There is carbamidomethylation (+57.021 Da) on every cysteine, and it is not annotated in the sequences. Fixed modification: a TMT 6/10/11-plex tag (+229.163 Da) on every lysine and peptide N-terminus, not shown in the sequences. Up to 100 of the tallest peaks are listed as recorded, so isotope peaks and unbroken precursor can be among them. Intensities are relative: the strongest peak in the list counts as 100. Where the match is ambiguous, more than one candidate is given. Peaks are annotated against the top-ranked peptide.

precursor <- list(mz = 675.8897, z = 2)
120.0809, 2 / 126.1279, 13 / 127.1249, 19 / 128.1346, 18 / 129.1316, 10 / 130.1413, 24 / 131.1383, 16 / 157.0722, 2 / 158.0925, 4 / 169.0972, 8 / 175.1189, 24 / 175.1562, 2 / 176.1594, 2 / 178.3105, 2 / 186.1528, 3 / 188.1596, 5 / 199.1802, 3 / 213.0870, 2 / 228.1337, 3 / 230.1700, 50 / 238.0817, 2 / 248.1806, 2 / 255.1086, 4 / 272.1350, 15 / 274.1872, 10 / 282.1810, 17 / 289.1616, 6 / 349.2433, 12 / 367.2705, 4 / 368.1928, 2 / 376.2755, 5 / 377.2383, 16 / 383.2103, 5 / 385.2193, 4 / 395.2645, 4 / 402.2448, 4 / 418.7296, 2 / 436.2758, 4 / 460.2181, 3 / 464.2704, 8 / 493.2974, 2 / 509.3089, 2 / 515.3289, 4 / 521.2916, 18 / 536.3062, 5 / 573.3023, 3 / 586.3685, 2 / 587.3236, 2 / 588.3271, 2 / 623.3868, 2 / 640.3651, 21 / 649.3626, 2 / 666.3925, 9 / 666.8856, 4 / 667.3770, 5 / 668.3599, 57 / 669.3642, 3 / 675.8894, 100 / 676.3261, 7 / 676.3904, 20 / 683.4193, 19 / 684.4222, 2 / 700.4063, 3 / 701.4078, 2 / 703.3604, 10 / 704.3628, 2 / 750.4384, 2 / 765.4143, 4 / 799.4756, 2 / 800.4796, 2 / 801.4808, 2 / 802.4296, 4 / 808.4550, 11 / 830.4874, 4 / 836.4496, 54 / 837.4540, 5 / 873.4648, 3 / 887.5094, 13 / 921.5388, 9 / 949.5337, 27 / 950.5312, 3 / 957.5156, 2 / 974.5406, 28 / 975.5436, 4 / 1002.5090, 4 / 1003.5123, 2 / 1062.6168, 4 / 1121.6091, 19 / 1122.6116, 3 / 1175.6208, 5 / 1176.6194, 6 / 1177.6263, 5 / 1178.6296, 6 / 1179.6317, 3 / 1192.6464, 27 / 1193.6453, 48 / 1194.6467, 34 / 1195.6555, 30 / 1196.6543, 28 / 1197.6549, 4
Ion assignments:
- 120.0809: immonium F
- 126.1279: reporter ion
- 127.1249: reporter ion
- 128.1346: reporter ion
- 129.1316: reporter ion
- 130.1413: reporter ion
- 131.1383: reporter ion
- 158.0925: y1-NH3
- 169.0972: internal PA
- 175.1189: y1
- 228.1337: internal IN
- 230.1700: cleaved tag
- 272.1350: y2-NH3
- 282.1810: internal PAL
- 289.1616: y2
- 349.2433: a1
- 377.2383: b1
- 385.2193: y3-NH3
- 395.2645: internal PALI
- 402.2448: y3
- 436.2758: a2
- 464.2704: b2
- 493.2974: a3
- 509.3089: internal PALIN
- 515.3289: y4
- 521.2916: b3
- 586.3685: y5
- 640.3651: a4
- 666.3925: y6-NH3
- 666.8856: prec-H2O++
- 667.3770: prec-NH3++
- 668.3599: b4
- 669.3642: b4 M+1
- 675.8894: prec++
- 676.3904: prec++ M+1
- 683.4193: y6
- 684.4222: y6 M+1
- 765.4143: b5
- 808.4550: a6
- 830.4874: y7
- 836.4496: b6
- 837.4540: b6 M+1
- 887.5094: y8
- 921.5388: a7
- 949.5337: b7
- 950.5312: b7 M+1
- 957.5156: y9-NH3
- 974.5406: y9
- 975.5436: y9 M+1
- 1062.6168: b8
Match: FSGFPALINR (confidence 99%)
Modified residues: only the fixed ones
Molecular formula: C61[13C]4H100N15[15N]O15
Intensity explained: 68%
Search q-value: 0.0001
Species: Mus musculus
Residues the ladder does not order: none

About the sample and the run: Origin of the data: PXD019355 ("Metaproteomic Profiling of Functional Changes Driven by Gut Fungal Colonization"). Species of origin: Mus musculus. The sample: material: jejunal tissue. The sample was digested using trypsin. Run on Orbitrap Fusion Lumos, fragmented with HCD.